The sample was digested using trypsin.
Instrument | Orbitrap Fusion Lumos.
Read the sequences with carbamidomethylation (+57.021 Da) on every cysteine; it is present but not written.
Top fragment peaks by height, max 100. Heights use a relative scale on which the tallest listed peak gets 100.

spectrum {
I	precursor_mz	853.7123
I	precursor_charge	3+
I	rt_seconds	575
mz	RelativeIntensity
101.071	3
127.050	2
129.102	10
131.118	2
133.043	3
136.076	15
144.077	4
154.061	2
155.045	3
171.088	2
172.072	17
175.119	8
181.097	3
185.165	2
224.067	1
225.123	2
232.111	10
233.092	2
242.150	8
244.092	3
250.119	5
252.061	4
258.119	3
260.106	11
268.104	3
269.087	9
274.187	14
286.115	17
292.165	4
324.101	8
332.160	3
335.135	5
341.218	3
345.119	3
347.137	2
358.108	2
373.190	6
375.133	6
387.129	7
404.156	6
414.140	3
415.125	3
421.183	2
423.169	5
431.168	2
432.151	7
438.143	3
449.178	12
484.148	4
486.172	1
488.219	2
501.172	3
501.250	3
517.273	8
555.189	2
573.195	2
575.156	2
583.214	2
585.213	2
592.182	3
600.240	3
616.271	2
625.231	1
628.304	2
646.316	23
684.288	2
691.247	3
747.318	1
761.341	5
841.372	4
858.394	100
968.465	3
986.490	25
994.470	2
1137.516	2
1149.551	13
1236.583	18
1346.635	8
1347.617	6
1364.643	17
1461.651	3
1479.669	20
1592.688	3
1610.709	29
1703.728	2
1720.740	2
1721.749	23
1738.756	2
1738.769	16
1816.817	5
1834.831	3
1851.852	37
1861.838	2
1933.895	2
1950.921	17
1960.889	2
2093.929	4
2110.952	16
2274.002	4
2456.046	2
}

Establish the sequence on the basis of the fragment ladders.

Precursor m/z 853.7123, charge 3+, neutral mass 2558.115 Da.

Here is the y series, read from the C-terminus and starting from water plus a proton (19.018):
y1 175.119: +156.101 = R
y2 274.187: +99.068 = V
y4 517.273: +243.086 = maybe D + Q, or E + N, or G + W; order not shown
y5 646.316: +129.043 = E
y6 761.341: +115.025 = D
y7 858.394: +97.053 = P
y8 986.490: +128.096 = K
y9 1149.551: +163.061 = Y
y10 1236.583: +87.032 = S
y11 1364.643: +128.060 = Q
y12 1479.669: +115.026 = D
y13 1610.709: +131.040 = M
y14 1738.769: +128.060 = Q
y15 1851.852: +113.083 = L/I
y16 1950.921: +99.069 = V
y17 2110.952: +160.031 = C(+57.02)
y18 2274.002: +163.050 = Y
MH+ exceeds the last y ion by 285.12, corresponding to unidentified residues

b ions in order from the N-terminus, measured from a proton (1.007):
b2 172.072: +171.065 = maybe G + N; order not shown
b3 286.115: +114.043 = N
b4 449.178: +163.063 = Y

Putting the steps together: [171.065 Da]NYCVLQMDQSYKPDE[243.086 Da]VR. This is not a full sequence. Any L could be I.

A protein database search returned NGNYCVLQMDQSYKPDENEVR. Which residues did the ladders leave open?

171.065 = NG (calculated 171.064)
243.086 = NE (calculated 243.086)
Total: 2558.117 Da calculated, 2558.115 Da from the precursor.

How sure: secure, 99%
Interpreted peaks: 175.12 [y1+], 274.19 [y2+], 517.27 [y4+], 646.32 [y5+], 761.34 [y6+], 858.39 [y7+], 986.49 [y8+], 1149.55 [y9+], 1236.58 [y10+], 1364.64 [y11+], 1479.67 [y12+], 1610.71 [y13+], 1738.77 [y14+], 1851.85 [y15+], 1950.92 [y16+], 2110.95 [y17+], 2274.00 [y18+], 1137.52 [y18++], 172.07 [b2+], 286.12 [b3+], 449.18 [b4+], 628.30 [y5-H2O+], 841.37 [y7-NH3+], 1346.64 [y11-H2O+], 1347.62 [y11-NH3+], 1461.65 [y12-H2O+], 1592.69 [y13-H2O+], 1721.75 [y14-NH3+], 1834.83 [y15-NH3+], 1933.90 [y16-NH3+], 2093.93 [y17-NH3+], 154.06 [b2-H2O+], 155.05 [b2-NH3+], 268.10 [b3-H2O+], 269.09 [b3-NH3+], 431.17 [b4-H2O+], 432.15 [b4-NH3+], 592.18 [b5-NH3+], 691.25 [b6-NH3+], 144.08 [a2+], 258.12 [a3+], 421.18 [a4+], 232.11 [internal CV-CO], 242.15 [internal LQ], 244.09 [internal DQ], 260.11 [internal CV], 292.17 [internal YK], 324.10 [internal YC], 335.14 [internal GNY], 341.22 [internal VLQ], 373.19 [internal CVL], 375.13 [internal QMD], 423.17 [internal YCV], 438.14 [internal NYC], 488.22 [internal LQMD], 501.25 [internal CVLQ], 585.21 [internal PDENE], 684.29 [internal PDENEV], 101.07 [imm(Q)], 133.04 [imm(C(cam))], 136.08 [imm(Y)]